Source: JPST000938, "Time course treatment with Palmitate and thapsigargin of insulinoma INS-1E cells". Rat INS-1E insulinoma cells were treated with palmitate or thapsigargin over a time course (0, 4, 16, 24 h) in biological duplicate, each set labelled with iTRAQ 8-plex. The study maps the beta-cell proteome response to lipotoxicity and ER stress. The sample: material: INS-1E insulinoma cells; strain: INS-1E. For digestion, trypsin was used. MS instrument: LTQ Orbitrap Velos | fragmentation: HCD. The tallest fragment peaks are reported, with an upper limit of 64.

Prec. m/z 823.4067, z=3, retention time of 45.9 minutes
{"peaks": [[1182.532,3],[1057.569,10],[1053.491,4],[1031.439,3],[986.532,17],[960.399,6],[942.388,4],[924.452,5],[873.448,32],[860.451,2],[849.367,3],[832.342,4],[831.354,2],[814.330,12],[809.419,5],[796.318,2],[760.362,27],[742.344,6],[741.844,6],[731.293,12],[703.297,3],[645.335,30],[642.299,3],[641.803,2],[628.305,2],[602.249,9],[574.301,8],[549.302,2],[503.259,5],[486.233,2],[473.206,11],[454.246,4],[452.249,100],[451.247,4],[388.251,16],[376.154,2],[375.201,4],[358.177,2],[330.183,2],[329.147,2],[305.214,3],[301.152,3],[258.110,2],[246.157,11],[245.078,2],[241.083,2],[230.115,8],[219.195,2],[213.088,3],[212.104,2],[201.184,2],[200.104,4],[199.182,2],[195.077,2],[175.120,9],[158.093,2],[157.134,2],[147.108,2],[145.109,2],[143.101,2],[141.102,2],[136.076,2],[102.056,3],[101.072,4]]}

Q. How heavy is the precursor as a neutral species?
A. First m/z − 1.00728, then × 3: 2467.198 Da.

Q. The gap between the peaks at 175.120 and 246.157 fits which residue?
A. The step is 71.037; alanine (A) has residue mass 71.037 and matches it.

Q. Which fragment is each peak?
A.
mz,ion
175.120,y1+
246.157,y2+
375.201,y3+
503.259,y4+
574.301,y5+
645.335,y6+
760.362,y7+
873.448,y8+
986.532,y9+
1057.569,y10+
452.249,b1+
549.302,b2+
809.419,b4+
924.452,b5+
1053.491,b6+
1182.532,b7+
158.093,y1-NH3+
358.177,y3-NH3+
486.233,y4-NH3+
628.305,y6-NH3+
742.344,y7-H2O+
860.451,b5-CH4SO+
200.104,int(QA)
212.104,int(TQ-H2O)
230.115,int(TQ)
245.078,int(DE)
258.110,int(QE)
301.152,int(TQA)
329.147,int(AQE)
376.154,int(PYD)
473.206,int(PPYD)
602.249,int(PPYDE)
731.293,int(PPYDEE)
101.072,immonium Q
102.056,immonium E
136.076,immonium Y
305.214,whole tag

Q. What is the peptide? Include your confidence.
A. [iTRAQ8plex]-M[Oxidation]PPYDEETQAIIDAAQEAR
Confidence: probable

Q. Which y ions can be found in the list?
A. y1, y2, y3, y4, y5, y6, y7, y8, y9 and y10.

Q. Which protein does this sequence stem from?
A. Glucosidase 2 subunit beta (Prkcsh, F7EM53, Rattus norvegicus), residues 353 to 371.

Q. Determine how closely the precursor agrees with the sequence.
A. Theory gives m/z 823.4021; the error is then +5.6 ppm.

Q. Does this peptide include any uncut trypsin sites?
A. No.